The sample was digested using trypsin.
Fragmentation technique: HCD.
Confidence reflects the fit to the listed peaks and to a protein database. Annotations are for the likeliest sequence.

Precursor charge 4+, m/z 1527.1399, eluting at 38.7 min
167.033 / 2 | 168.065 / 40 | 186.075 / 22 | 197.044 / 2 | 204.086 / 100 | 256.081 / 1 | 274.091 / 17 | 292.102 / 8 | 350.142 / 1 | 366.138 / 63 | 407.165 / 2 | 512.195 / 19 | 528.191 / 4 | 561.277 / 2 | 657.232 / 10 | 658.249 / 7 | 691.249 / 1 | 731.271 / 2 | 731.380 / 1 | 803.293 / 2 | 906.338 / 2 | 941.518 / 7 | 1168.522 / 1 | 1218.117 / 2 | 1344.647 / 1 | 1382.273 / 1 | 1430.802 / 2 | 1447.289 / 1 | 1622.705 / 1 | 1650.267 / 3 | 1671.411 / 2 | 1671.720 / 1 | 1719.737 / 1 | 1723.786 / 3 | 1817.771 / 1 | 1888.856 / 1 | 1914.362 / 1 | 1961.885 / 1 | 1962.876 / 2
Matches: unidentified
Neutral mass: 6104.530 Da